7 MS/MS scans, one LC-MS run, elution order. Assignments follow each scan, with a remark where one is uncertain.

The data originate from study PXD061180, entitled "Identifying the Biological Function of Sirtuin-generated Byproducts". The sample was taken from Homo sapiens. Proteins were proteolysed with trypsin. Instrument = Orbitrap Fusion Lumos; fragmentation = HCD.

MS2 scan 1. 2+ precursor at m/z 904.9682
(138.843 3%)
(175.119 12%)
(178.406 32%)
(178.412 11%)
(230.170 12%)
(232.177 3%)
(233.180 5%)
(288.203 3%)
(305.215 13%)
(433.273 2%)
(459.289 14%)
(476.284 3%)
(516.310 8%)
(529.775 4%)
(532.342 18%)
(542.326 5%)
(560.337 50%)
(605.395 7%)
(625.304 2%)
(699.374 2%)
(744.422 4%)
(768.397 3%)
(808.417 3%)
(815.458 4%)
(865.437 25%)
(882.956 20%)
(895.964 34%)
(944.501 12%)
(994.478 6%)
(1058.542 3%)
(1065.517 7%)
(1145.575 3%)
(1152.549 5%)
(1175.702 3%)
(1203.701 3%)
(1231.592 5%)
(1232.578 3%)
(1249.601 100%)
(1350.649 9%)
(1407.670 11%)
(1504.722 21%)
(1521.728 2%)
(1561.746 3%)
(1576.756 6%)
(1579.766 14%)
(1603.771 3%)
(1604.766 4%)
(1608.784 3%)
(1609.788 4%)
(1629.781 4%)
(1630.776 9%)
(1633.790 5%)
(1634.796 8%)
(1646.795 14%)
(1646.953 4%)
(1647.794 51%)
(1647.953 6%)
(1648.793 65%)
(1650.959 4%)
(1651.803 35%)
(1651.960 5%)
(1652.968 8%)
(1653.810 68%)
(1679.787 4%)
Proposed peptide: [TMTpro]-PGTPSAEGGSTSSTLR (99%)
Ion assignments:
(138.843 3%) ?
(175.119 12%) y1
(178.406 32%) ?
(178.412 11%) ?
(230.170 12%) ?
(232.177 3%) ?
(233.180 5%) ?
(288.203 3%) y2
(305.215 13%) intact tag
(433.273 2%) ?
(459.289 14%) b2
(476.284 3%) y4
(516.310 8%) ?
(529.775 4%) ?
(532.342 18%) a3
(542.326 5%) b3-H2O
(560.337 50%) b3
(605.395 7%) ?
(625.304 2%) y13^2
(699.374 2%) ?
(744.422 4%) b5
(768.397 3%) ?
(808.417 3%) y8
(815.458 4%) b6
(865.437 25%) y9
(882.956 20%) ?
(895.964 34%) precursor-H2O^2
(944.501 12%) b7
(994.478 6%) y10
(1058.542 3%) b9
(1065.517 7%) y11
(1145.575 3%) b10
(1152.549 5%) y12
(1175.702 3%) ?
(1203.701 3%) ?
(1231.592 5%) y13-H2O
(1232.578 3%) y13-NH3
(1249.601 100%) y13
(1350.649 9%) y14
(1407.670 11%) y15
(1504.722 21%) ?
(1521.728 2%) b14
(1561.746 3%) ?
(1576.756 6%) ?
(1579.766 14%) ?
(1603.771 3%) ?
(1604.766 4%) ?
(1608.784 3%) ?
(1609.788 4%) ?
(1629.781 4%) ?
(1630.776 9%) ?
(1633.790 5%) ?
(1634.796 8%) ?
(1646.795 14%) ?
(1646.953 4%) ?
(1647.794 51%) ?
(1647.953 6%) ?
(1648.793 65%) ?
(1650.959 4%) ?
(1651.803 35%) ?
(1651.960 5%) ?
(1652.968 8%) ?
(1653.810 68%) ?
(1679.787 4%) ?

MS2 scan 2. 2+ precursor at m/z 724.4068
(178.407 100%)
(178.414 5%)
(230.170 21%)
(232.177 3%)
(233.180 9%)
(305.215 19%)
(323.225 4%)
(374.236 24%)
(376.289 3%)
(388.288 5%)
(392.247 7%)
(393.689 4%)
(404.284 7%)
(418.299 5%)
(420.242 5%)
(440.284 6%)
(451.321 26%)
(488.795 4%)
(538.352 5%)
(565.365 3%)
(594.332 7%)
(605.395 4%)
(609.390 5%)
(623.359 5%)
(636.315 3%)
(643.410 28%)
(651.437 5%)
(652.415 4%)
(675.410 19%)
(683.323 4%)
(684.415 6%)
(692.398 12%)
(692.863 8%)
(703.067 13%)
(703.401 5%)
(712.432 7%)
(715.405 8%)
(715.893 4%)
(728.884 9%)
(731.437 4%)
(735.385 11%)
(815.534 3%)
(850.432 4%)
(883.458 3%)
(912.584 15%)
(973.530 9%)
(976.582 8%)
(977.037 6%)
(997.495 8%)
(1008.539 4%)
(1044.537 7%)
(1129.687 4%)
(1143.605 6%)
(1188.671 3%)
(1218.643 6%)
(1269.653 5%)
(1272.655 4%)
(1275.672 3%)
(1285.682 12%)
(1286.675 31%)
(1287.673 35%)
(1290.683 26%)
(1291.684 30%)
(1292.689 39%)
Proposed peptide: [TMTpro]-DSEVNFK[TMTpro] picked at isotope +1 (25%)
Ion assignments:
(178.407 100%) ?
(178.414 5%) ?
(230.170 21%) ?
(232.177 3%) ?
(233.180 9%) ?
(305.215 19%) intact tag
(323.225 4%) ?
(374.236 24%) ?
(376.289 3%) ?
(388.288 5%) ?
(392.247 7%) a1
(393.689 4%) ?
(404.284 7%) ?
(418.299 5%) ?
(420.242 5%) b1
(440.284 6%) ?
(451.321 26%) y1
(488.795 4%) ?
(538.352 5%) ?
(565.365 3%) ?
(594.332 7%) ?
(605.395 4%) ?
(609.390 5%) ?
(623.359 5%) ?
(636.315 3%) b3
(643.410 28%) ?
(651.437 5%) ?
(652.415 4%) ?
(675.410 19%) ?
(683.323 4%) ?
(684.415 6%) ?
(692.398 12%) ?
(692.863 8%) ?
(703.067 13%) ?
(703.401 5%) ?
(712.432 7%) y3
(715.405 8%) ?
(715.893 4%) ?
(728.884 9%) ?
(731.437 4%) ?
(735.385 11%) b4
(815.534 3%) ?
(850.432 4%) ?
(883.458 3%) ?
(912.584 15%) ?
(973.530 9%) ?
(976.582 8%) ?
(977.037 6%) ?
(997.495 8%) ?
(1008.539 4%) ?
(1044.537 7%) ?
(1129.687 4%) ?
(1143.605 6%) ?
(1188.671 3%) ?
(1218.643 6%) ?
(1269.653 5%) ?
(1272.655 4%) ?
(1275.672 3%) ?
(1285.682 12%) ?
(1286.675 31%) ?
(1287.673 35%) ?
(1290.683 26%) ?
(1291.684 30%) ?
(1292.689 39%) ?

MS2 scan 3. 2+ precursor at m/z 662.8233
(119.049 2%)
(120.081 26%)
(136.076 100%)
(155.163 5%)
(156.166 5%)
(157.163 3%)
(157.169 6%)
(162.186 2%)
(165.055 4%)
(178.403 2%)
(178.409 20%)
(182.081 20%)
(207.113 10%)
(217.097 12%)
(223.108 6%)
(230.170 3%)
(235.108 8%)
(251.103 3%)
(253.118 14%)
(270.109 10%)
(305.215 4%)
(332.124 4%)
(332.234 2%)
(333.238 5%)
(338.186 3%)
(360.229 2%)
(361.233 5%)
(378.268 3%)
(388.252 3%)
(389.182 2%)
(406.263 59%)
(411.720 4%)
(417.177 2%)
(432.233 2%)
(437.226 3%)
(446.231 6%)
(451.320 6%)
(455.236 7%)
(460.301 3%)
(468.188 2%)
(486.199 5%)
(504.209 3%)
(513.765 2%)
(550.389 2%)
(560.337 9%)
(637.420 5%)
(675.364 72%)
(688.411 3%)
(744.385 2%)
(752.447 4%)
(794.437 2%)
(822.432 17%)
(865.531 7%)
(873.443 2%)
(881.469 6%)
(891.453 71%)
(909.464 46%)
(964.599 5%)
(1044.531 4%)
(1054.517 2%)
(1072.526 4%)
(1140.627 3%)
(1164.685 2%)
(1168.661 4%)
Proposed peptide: [TMTpro]-TPGDFSYAY (99%)
Ion assignments:
(119.049 2%) ?
(120.081 26%) immonium F
(136.076 100%) immonium Y
(155.163 5%) ?
(156.166 5%) ?
(157.163 3%) ?
(157.169 6%) ?
(162.186 2%) ?
(165.055 4%) ?
(178.403 2%) ?
(178.409 20%) ?
(182.081 20%) y1
(207.113 10%) ?
(217.097 12%) ?
(223.108 6%) SY-CO internal
(230.170 3%) ?
(235.108 8%) y2-H2O
(251.103 3%) SY internal
(253.118 14%) y2
(270.109 10%) PGD internal
(305.215 4%) intact tag
(332.124 4%) ?
(332.234 2%) ?
(333.238 5%) ?
(338.186 3%) ?
(360.229 2%) ?
(361.233 5%) ?
(378.268 3%) a1
(388.252 3%) ?
(389.182 2%) ?
(406.263 59%) b1
(411.720 4%) ?
(417.177 2%) PGDF internal
(432.233 2%) ?
(437.226 3%) ?
(446.231 6%) ?
(451.320 6%) ?
(455.236 7%) ?
(460.301 3%) ?
(468.188 2%) ?
(486.199 5%) ?
(504.209 3%) PGDFS internal
(513.765 2%) ?
(550.389 2%) ?
(560.337 9%) b3
(637.420 5%) ?
(675.364 72%) b4
(688.411 3%) ?
(744.385 2%) ?
(752.447 4%) ?
(794.437 2%) a5
(822.432 17%) b5
(865.531 7%) ?
(873.443 2%) ?
(881.469 6%) a6
(891.453 71%) b6-H2O
(909.464 46%) b6
(964.599 5%) ?
(1044.531 4%) a7
(1054.517 2%) b7-H2O
(1072.526 4%) b7
(1140.627 3%) ?
(1164.685 2%) ?
(1168.661 4%) ?

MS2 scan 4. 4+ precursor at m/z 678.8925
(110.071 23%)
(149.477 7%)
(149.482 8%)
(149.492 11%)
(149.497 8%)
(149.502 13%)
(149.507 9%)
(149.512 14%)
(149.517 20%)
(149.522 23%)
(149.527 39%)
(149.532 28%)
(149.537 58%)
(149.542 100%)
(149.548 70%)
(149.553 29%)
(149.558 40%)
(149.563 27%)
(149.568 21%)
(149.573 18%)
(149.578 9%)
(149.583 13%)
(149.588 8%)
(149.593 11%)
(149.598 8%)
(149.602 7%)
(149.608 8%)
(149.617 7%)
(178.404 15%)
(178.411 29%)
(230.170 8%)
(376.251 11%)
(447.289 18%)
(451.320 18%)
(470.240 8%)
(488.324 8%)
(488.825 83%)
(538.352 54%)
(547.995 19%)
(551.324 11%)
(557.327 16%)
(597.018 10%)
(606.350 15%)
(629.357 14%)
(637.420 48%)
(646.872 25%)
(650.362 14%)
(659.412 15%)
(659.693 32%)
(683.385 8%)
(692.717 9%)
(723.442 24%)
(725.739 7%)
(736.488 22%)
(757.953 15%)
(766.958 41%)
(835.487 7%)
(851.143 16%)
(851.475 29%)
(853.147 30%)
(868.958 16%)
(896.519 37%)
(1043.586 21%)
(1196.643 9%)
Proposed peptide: [TMTpro]-AAPK[TMTpro]PPFQSHFC[Carbamidomethyl]VVSK[TMTpro] (99%)
Ion assignments:
(110.071 23%) immonium H
(149.477 7%) ?
(149.482 8%) ?
(149.492 11%) ?
(149.497 8%) ?
(149.502 13%) ?
(149.507 9%) ?
(149.512 14%) ?
(149.517 20%) ?
(149.522 23%) ?
(149.527 39%) ?
(149.532 28%) ?
(149.537 58%) ?
(149.542 100%) ?
(149.548 70%) ?
(149.553 29%) ?
(149.558 40%) ?
(149.563 27%) ?
(149.568 21%) ?
(149.573 18%) ?
(149.578 9%) ?
(149.583 13%) ?
(149.588 8%) ?
(149.593 11%) ?
(149.598 8%) ?
(149.602 7%) ?
(149.608 8%) ?
(149.617 7%) ?
(178.404 15%) ?
(178.411 29%) ?
(230.170 8%) ?
(376.251 11%) b1
(447.289 18%) b2
(451.320 18%) y1
(470.240 8%) PPFQ internal
(488.324 8%) ?
(488.825 83%) b4^2
(538.352 54%) y2
(547.995 19%) ?
(551.324 11%) ?
(557.327 16%) b10^3
(597.018 10%) ?
(606.350 15%) b11^3
(629.357 14%) ?
(637.420 48%) y3
(646.872 25%) ?
(650.362 14%) ?
(659.412 15%) b7^2
(659.693 32%) b12^3
(683.385 8%) ?
(692.717 9%) b13^3
(723.442 24%) b8^2
(725.739 7%) b14^3
(736.488 22%) y4
(757.953 15%) b9-H2O^2
(766.958 41%) b9^2
(835.487 7%) b10^2
(851.143 16%) ?
(851.475 29%) ?
(853.147 30%) ?
(868.958 16%) y12^2
(896.519 37%) y5
(1043.586 21%) y6
(1196.643 9%) ?

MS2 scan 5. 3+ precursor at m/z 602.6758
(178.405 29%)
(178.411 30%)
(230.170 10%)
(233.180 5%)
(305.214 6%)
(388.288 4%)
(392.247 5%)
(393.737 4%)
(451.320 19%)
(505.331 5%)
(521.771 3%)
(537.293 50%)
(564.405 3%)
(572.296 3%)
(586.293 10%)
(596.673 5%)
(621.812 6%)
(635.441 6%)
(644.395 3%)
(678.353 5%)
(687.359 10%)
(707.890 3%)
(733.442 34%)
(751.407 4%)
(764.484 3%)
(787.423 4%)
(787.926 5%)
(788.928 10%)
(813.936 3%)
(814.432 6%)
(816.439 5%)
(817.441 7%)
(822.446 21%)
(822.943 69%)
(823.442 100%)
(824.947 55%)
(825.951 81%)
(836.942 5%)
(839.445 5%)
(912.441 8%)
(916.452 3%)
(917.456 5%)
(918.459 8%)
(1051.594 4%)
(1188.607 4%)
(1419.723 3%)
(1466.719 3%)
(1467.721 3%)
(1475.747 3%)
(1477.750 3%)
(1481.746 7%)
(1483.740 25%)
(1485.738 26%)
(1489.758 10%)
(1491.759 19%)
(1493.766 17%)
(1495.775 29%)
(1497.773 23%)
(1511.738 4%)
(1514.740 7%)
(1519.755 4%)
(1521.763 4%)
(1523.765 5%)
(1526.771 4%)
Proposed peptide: [TMTpro]-SLLDASEEAIK[TMTpro] with a sodium ion in place of a proton (+21.982 Da); the site is not settled (90%)
Ion assignments:
(178.405 29%) ?
(178.411 30%) ?
(230.170 10%) ?
(233.180 5%) ?
(305.214 6%) intact tag
(388.288 4%) ?
(392.247 5%) b1
(393.737 4%) ?
(451.320 19%) y1
(505.331 5%) b2
(521.771 3%) ?
(537.293 50%) y7^2
(564.405 3%) y2
(572.296 3%) ?
(586.293 10%) y8-NH3^2
(596.673 5%) precursor-H2O^3
(621.812 6%) ?
(635.441 6%) y3
(644.395 3%) ?
(678.353 5%) ?
(687.359 10%) ?
(707.890 3%) y10^2
(733.442 34%) b4
(751.407 4%) ?
(764.484 3%) y4
(787.423 4%) ?
(787.926 5%) ?
(788.928 10%) ?
(813.936 3%) ?
(814.432 6%) ?
(816.439 5%) ?
(817.441 7%) ?
(822.446 21%) ?
(822.943 69%) ?
(823.442 100%) ?
(824.947 55%) ?
(825.951 81%) ?
(836.942 5%) ?
(839.445 5%) ?
(912.441 8%) ?
(916.452 3%) ?
(917.456 5%) ?
(918.459 8%) ?
(1051.594 4%) ?
(1188.607 4%) y8
(1419.723 3%) ?
(1466.719 3%) ?
(1467.721 3%) ?
(1475.747 3%) ?
(1477.750 3%) ?
(1481.746 7%) ?
(1483.740 25%) ?
(1485.738 26%) ?
(1489.758 10%) ?
(1491.759 19%) ?
(1493.766 17%) ?
(1495.775 29%) ?
(1497.773 23%) ?
(1511.738 4%) ?
(1514.740 7%) ?
(1519.755 4%) ?
(1521.763 4%) ?
(1523.765 5%) ?
(1526.771 4%) ?

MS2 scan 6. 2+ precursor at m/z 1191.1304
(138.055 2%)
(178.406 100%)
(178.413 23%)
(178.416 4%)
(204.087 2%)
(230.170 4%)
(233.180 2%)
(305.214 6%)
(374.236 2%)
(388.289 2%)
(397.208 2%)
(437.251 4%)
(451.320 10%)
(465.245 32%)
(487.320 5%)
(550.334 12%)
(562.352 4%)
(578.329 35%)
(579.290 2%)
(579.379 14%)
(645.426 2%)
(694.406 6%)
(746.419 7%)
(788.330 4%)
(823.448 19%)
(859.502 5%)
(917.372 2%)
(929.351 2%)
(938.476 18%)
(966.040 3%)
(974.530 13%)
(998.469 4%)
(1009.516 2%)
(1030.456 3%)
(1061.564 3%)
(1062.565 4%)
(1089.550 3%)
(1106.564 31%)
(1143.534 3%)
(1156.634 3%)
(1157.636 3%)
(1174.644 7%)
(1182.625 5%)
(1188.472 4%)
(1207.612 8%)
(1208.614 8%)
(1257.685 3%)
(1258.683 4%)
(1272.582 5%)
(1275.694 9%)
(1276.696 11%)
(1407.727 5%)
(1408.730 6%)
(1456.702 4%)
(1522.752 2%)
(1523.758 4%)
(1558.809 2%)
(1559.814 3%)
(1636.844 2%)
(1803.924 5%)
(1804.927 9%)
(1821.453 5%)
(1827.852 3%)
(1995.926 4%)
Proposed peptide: [TMTpro]-C[Carbamidomethyl]IPALDSLTPAN[Deamidated]EDQK[TMTpro] (99%)
Ion assignments:
(138.055 2%) ?
(178.406 100%) ?
(178.413 23%) ?
(178.416 4%) ?
(204.087 2%) ?
(230.170 4%) ?
(233.180 2%) ?
(305.214 6%) intact tag
(374.236 2%) ?
(388.289 2%) ?
(397.208 2%) PALD internal
(437.251 4%) a1
(451.320 10%) y1
(465.245 32%) b1
(487.320 5%) ?
(550.334 12%) a2
(562.352 4%) y2-NH3
(578.329 35%) b2
(579.290 2%) ?
(579.379 14%) y2
(645.426 2%) ?
(694.406 6%) y3
(746.419 7%) b4
(788.330 4%) ?
(823.448 19%) y4
(859.502 5%) b5
(917.372 2%) ?
(929.351 2%) ?
(938.476 18%) y5
(966.040 3%) ?
(974.530 13%) b6
(998.469 4%) ?
(1009.516 2%) y6
(1030.456 3%) ?
(1061.564 3%) b7
(1062.565 4%) b7 iso1
(1089.550 3%) ?
(1106.564 31%) y7
(1143.534 3%) ?
(1156.634 3%) b8-H2O
(1157.636 3%) b8-H2O iso1
(1174.644 7%) b8
(1182.625 5%) precursor-NH3^2
(1188.472 4%) ?
(1207.612 8%) y8
(1208.614 8%) y8 iso1
(1257.685 3%) b9-H2O
(1258.683 4%) b9-H2O iso1
(1272.582 5%) ?
(1275.694 9%) b9
(1276.696 11%) b9 iso1
(1407.727 5%) y10
(1408.730 6%) y10 iso1
(1456.702 4%) ?
(1522.752 2%) y11
(1523.758 4%) y11 iso1
(1558.809 2%) b12
(1559.814 3%) b12 iso1
(1636.844 2%) ?
(1803.924 5%) y14
(1804.927 9%) y14 iso1
(1821.453 5%) ?
(1827.852 3%) ?
(1995.926 4%) ?

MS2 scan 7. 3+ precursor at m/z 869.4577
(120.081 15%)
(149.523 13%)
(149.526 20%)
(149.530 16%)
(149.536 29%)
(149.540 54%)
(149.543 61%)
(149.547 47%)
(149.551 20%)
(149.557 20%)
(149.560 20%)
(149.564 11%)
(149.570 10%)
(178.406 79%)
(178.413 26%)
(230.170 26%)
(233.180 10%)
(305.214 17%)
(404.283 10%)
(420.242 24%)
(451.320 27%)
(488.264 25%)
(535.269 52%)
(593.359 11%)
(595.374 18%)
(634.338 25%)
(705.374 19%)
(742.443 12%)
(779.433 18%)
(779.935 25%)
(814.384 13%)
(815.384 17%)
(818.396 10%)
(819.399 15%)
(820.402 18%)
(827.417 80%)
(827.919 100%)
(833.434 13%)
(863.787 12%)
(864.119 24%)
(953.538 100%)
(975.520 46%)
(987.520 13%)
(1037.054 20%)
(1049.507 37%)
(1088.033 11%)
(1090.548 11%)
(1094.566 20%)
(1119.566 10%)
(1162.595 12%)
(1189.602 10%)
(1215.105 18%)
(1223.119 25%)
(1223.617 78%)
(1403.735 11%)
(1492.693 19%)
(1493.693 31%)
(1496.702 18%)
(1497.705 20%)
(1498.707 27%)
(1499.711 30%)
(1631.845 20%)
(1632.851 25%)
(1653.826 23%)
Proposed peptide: [TMTpro]-DDVAQTDLLQIDPNFGSK[TMTpro] and a sodium ion in place of a proton (+21.982 Da), position not fixed by the fragments (90%)
Ion assignments:
(120.081 15%) immonium F
(149.523 13%) ?
(149.526 20%) ?
(149.530 16%) ?
(149.536 29%) ?
(149.540 54%) ?
(149.543 61%) ?
(149.547 47%) ?
(149.551 20%) ?
(149.557 20%) ?
(149.560 20%) ?
(149.564 11%) ?
(149.570 10%) ?
(178.406 79%) ?
(178.413 26%) ?
(230.170 26%) ?
(233.180 10%) ?
(305.214 17%) intact tag
(404.283 10%) ?
(420.242 24%) b1
(451.320 27%) y1
(488.264 25%) ?
(535.269 52%) b2
(593.359 11%) ?
(595.374 18%) y3
(634.338 25%) b3
(705.374 19%) b4
(742.443 12%) y4
(779.433 18%) y11^2
(779.935 25%) y11^2 iso1
(814.384 13%) ?
(815.384 17%) ?
(818.396 10%) ?
(819.399 15%) ?
(820.402 18%) ?
(827.417 80%) ?
(827.919 100%) ?
(833.434 13%) b5
(863.787 12%) precursor-NH3^3
(864.119 24%) precursor-NH3^3 iso1
(953.538 100%) y6
(975.520 46%) ?
(987.520 13%) ?
(1037.054 20%) ?
(1049.507 37%) b7
(1088.033 11%) ?
(1090.548 11%) y7
(1094.566 20%) ?
(1119.566 10%) ?
(1162.595 12%) b8
(1189.602 10%) ?
(1215.105 18%) ?
(1223.119 25%) ?
(1223.617 78%) ?
(1403.735 11%) b10
(1492.693 19%) ?
(1493.693 31%) ?
(1496.702 18%) ?
(1497.705 20%) ?
(1498.707 27%) ?
(1499.711 30%) ?
(1631.845 20%) ?
(1632.851 25%) ?
(1653.826 23%) b12